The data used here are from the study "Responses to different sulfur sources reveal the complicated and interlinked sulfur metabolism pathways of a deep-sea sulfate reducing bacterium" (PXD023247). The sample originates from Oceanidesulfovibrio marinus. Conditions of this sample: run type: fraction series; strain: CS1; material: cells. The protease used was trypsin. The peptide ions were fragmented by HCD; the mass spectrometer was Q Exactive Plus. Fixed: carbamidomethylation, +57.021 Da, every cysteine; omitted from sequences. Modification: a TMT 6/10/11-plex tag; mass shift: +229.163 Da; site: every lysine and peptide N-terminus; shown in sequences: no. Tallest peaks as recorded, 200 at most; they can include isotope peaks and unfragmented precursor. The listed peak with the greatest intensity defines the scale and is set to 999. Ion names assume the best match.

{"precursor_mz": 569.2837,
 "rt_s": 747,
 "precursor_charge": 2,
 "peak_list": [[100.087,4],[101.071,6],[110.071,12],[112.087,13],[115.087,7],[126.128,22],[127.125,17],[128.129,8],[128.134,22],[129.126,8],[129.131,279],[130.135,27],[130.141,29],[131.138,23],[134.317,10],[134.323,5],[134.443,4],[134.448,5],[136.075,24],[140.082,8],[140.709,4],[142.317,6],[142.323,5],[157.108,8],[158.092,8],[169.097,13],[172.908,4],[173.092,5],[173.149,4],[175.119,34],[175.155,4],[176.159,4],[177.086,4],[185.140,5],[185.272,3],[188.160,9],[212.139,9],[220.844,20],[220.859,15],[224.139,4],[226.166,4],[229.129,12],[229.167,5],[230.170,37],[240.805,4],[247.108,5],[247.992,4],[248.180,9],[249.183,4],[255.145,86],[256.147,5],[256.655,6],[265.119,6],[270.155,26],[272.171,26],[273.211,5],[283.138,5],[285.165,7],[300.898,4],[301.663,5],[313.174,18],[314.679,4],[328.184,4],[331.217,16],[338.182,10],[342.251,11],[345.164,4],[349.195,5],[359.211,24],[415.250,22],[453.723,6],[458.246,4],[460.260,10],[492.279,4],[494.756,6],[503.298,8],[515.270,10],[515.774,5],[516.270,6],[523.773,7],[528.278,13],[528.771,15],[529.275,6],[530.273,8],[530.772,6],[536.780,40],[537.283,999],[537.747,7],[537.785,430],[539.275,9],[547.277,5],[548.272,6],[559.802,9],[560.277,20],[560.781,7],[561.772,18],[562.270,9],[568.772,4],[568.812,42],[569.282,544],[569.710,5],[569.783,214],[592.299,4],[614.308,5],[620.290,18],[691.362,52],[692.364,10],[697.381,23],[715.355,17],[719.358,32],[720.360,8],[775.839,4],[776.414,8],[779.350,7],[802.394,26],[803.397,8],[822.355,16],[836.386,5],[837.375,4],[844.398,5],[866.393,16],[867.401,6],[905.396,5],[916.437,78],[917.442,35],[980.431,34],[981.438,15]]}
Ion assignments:
175.119 y1 +R
272.171 y2 +P
779.350 y6
359.211 b1 +E
460.260 b2 +T
620.290 b3 +C
719.358 b4 +V
866.393 b5 +M[Oxidation]
157.108 y1-18
158.092 y1-17
255.145 y2-17
614.308 y5-64
715.355 y6-64
802.394 b5-64
331.217 a1
592.299 a3
691.362 a4
537.283 p-64^2+
560.277 p-18^2+
569.282 p^2+
112.087 immonium R-17
230.170 tag ion
126.128 tag reporter
127.125 tag reporter
128.129 tag reporter
128.134 tag reporter
129.126 tag reporter
129.131 tag reporter
130.135 tag reporter
130.141 tag reporter
131.138 tag reporter
256.147 y2-17 13C
537.785 p-64^2+ 13C
560.781 p-18^2+ 13C
569.783 p^2+ 13C
692.364 a4 13C
720.360 b4 13C
803.397 b5-64 13C
867.401 b5 13C
Assignment: ETCVM[Oxidation]PR
ID confidence: 90%
Modified residues: oxidation on M5 | Molecular formula: C43[13C]4H81N12[15N]O15S2 | Calculated mass: 1136.5521 Da | Intensity explained: 78% | Cleavages seen: 6 of 6 | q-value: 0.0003